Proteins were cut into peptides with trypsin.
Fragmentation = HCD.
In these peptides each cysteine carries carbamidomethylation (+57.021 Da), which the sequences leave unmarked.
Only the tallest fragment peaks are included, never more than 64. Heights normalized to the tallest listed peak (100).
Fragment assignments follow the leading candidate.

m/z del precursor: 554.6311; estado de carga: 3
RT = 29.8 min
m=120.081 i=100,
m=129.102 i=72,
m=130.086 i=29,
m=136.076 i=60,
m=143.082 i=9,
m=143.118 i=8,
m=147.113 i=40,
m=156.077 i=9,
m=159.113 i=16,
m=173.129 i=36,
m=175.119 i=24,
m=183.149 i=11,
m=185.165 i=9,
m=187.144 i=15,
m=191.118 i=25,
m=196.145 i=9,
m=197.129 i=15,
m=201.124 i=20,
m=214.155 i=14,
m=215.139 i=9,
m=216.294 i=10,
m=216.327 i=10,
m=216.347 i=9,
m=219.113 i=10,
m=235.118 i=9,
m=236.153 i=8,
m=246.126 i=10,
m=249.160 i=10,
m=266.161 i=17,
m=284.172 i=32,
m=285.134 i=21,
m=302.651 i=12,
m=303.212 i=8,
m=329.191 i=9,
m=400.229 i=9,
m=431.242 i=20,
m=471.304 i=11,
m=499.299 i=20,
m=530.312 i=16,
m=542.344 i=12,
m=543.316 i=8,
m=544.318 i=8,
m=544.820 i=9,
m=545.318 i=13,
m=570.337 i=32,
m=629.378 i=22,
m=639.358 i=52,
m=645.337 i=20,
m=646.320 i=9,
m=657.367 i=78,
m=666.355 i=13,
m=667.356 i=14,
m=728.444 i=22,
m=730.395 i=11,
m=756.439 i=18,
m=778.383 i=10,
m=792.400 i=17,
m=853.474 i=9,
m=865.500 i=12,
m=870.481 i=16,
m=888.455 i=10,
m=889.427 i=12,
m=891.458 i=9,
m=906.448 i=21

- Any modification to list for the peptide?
  None.

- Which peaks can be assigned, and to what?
  147.113 y(1); 284.172 y(2); 431.242 y(3); 530.312 y(4); 645.337 y(5); 792.400 y(6); 906.448 y(7); 400.229 b(4); 499.299 b(5); 570.337 b(6); 657.367 b(7); 329.191 b(7)²⁺; 756.439 b(8); 870.481 b(9); 129.102 y(1)-H2O; 130.086 y(1)-NH3; 266.161 y(2)-H2O; 889.427 y(7)-NH3; 120.081 b(2)-NH3²⁺; 639.358 b(7)-H2O; 471.304 a(5); 542.344 a(6); 629.378 a(7); 728.444 a(8); 285.134 internal FH

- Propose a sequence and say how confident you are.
  VRGSVASVNFDVFHK
Posterior probability: 0.99
Also possible: n/a